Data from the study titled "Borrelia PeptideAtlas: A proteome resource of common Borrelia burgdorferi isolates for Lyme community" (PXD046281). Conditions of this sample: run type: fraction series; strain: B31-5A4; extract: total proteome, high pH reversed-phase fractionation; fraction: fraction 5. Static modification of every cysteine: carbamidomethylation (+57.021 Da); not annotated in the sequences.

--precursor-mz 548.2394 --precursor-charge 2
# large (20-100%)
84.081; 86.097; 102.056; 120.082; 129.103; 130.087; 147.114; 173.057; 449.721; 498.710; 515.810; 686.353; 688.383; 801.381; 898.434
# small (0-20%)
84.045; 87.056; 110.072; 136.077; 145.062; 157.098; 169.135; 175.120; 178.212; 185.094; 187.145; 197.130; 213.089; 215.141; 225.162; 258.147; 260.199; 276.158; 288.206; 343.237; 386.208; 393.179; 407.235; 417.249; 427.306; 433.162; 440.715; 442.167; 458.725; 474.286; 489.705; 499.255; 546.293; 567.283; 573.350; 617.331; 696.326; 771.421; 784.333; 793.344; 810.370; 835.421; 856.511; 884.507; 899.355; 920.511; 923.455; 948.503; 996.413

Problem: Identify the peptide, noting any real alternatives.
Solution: VPN(+0.98)S(+79.97)KNNLE
Certainty: 98%

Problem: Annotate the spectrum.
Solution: [(617.33, "y5"), (784.33, "y6 +S(+79.97)"), (899.36, "y7 +N(+0.98)"), (996.41, "y8 +P"), (498.71, "y8^2"), (197.13, "b2 +VP"), (686.35, "y6-H3PO4"), (801.38, "y7-H3PO4"), (898.43, "y8-H3PO4"), (449.72, "y8-H3PO4^2"), (489.71, "y8-H2O^2"), (169.14, "a2"), (499.26, "prec-H3PO4^2"), (84.05, "immonium E-H2O"), (84.08, "immonium K-NH3"), (86.10, "immonium L/I"), (87.06, "immonium N"), (102.06, "immonium E")]